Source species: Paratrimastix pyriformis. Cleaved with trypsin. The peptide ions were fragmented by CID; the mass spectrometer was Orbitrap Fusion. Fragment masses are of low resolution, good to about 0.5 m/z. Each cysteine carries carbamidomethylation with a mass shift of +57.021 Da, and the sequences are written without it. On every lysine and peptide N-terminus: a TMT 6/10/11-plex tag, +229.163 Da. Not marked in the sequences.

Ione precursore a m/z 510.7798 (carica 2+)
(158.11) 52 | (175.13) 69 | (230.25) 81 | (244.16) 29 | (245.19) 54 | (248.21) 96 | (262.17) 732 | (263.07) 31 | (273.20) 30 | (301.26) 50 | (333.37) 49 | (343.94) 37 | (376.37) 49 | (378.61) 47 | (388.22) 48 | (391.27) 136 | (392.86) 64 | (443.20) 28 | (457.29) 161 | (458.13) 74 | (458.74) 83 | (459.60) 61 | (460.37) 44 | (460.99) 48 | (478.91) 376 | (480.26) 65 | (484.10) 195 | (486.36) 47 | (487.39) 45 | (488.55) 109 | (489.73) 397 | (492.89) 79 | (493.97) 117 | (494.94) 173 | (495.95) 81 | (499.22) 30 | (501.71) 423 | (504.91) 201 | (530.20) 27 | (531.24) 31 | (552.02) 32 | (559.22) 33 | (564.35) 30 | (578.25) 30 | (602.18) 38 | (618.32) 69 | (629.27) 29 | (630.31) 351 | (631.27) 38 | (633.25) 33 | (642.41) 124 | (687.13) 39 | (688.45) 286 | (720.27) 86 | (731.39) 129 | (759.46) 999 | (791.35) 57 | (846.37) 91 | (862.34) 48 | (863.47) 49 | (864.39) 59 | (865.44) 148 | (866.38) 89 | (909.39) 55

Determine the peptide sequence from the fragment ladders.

The neutral mass is 1019.545 Da for the 2+ precursor at m/z 510.7798.

y fragments, read from the C-terminus, starting with one water and one proton (19.018):
y1 175.13: +156.11 = R
y2 262.17: +87.04 = S
y3 391.27: +129.10 = E
y5 633.25: +241.98 = perhaps E + L/I, or N + Q (order unknown)
y6 720.27: +87.02 = S
Taking the last y ion from MH+ leaves 300.28 = A with the terminal +229.16

b fragments, read from the N-terminus, starting with one proton (1.007):
b1 301.26: +300.25 = A with the terminal +229.16
b2 388.22: +86.96 = S
b4 630.31: +242.09 = perhaps E + L/I, or N + Q (order unknown)
b5 759.46: +129.15 = E
b6 846.37: +86.91 = S
From the final b ion to the whole peptide (MH+ minus water): 156.17 = R

Reading, N- to C-terminus: AS[gap 242.09]ESR (unresolved stretches are given as masses).

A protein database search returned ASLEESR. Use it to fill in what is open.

242.09 = LE (calculated 242.127)
The peptide's calculated mass is 1019.545 Da.

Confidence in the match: confident
Labelled peaks:
  158.11 y1-NH3
  175.13 y1
  244.16 y2-H2O
  245.19 y2-NH3
  262.17 y2
  273.20 a1
  301.26 b1
  388.22 b2
  391.27 y3
  501.71 precursor-H2O^2
  630.31 b4
  631.27 b4+i
  633.25 y5
  720.27 y6
  731.39 a5
  759.46 b5
  846.37 b6